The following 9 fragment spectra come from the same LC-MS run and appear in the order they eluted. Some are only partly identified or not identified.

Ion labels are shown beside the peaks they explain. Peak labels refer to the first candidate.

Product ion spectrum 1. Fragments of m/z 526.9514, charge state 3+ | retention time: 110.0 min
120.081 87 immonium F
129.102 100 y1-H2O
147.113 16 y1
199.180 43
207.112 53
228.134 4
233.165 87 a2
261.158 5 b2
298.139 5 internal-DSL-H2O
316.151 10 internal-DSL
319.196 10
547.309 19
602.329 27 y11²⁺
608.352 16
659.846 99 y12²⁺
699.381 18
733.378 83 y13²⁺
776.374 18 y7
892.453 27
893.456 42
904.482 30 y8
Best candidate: LFDSLVKDGEKAEK (prob. 0.90)
Intensity explained: 71%
Cleavages seen: 6 of 13

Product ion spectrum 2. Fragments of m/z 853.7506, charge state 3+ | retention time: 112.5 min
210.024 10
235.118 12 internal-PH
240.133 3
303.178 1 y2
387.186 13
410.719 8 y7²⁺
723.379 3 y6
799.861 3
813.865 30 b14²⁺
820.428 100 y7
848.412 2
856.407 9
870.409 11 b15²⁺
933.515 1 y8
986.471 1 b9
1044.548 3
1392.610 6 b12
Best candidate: GQNDKGC(cam)LIYNEPHIPPPPEQR (prob. 0.90)
Intensity explained: 80%
Cleavages seen: 6 of 21

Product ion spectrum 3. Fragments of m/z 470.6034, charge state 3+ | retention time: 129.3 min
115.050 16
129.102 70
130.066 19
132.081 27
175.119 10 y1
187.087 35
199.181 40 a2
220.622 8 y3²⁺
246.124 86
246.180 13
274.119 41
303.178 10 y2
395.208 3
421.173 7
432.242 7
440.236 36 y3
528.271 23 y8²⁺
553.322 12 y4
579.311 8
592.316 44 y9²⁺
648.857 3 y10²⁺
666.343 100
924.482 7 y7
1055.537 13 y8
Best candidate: LLKMEELLHQR (prob. 0.99)
Intensity explained: 32%
Cleavages seen: 8 of 10

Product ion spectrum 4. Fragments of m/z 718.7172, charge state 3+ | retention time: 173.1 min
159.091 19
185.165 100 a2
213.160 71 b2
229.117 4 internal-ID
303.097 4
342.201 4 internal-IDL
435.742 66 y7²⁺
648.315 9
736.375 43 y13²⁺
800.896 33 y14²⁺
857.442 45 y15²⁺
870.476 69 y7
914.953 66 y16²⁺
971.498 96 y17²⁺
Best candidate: LVIDLETNGTLDPEEAIRR (prob. 0.90)
Intensity explained: 95%
Cleavages seen: 6 of 18

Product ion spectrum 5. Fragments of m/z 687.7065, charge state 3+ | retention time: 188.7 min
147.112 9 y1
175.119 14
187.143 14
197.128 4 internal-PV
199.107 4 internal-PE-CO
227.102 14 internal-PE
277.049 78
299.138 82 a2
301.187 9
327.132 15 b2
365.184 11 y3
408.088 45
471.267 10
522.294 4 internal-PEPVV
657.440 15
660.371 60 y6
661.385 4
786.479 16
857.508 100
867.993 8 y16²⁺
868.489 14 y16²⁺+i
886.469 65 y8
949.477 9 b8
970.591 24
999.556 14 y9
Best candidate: YYTLTGHLILPEPVVMSK (prob. 0.90)
Intensity explained: 49%
Cleavages seen: 7 of 17

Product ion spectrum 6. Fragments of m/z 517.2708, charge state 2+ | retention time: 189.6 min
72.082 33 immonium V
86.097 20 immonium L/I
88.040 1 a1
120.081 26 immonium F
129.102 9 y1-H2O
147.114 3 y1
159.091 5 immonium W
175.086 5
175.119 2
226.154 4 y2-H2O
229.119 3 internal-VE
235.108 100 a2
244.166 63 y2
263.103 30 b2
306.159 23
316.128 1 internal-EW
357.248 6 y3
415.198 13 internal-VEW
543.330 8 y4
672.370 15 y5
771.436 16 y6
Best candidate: DFVEWLPK (prob. 0.99)
Intensity explained: 92%
Cleavages seen: 6 of 7

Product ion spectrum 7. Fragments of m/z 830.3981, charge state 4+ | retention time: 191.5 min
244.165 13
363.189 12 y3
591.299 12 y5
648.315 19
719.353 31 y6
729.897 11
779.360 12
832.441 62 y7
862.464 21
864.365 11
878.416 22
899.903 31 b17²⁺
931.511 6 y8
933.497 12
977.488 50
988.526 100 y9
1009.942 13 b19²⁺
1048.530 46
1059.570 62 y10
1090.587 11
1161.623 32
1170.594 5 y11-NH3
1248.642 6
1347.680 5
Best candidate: LTQDSPGASRDTDYGYAYGLQAGVIQDITDK (prob. 0.90)
Intensity explained: 55%
Cleavages seen: 9 of 30
Probably mixed in: VTLDALDAGAVDYLPK/2 at m/z 830.94, with y2 244.17, y8 862.46, y10 1048.53, y11 1161.62, y13 1347.68

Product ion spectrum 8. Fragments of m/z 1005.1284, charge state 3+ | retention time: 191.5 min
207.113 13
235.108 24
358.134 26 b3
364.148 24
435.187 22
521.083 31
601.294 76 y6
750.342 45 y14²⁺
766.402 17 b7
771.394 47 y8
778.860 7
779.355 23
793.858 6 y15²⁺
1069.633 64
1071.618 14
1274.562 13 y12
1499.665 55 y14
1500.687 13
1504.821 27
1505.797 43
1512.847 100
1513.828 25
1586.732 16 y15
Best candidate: NDQPVLVMGDMNISPQDC(cam)DIGIGPDNAK (prob. 0.90)
Intensity explained: 41%
Cleavages seen: 7 of 27

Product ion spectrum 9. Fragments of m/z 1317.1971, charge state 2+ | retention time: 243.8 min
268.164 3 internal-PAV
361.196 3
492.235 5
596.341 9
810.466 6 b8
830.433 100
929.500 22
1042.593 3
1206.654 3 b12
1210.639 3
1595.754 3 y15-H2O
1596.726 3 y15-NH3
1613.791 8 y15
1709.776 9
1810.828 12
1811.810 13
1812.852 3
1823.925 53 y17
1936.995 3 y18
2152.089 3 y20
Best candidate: TLPAVTNLPIGEASNYFGQLTLTGR (prob. 0.60)
Probably mixed in: ETSFDELTNC(cam)DDYIVPLQMWR/2 at m/z 1316.59, with y2 361.20, y3 492.24, y6 830.43, y7 929.50, y13 1709.78

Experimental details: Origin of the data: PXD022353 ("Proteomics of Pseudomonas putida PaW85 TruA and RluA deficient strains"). The analysed material came from Pseudomonas putida KT2440. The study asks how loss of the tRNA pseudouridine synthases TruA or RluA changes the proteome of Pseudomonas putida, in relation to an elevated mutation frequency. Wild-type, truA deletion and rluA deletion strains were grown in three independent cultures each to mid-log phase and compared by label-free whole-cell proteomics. Digest: trypsin. Instrument used: LTQ Orbitrap XL.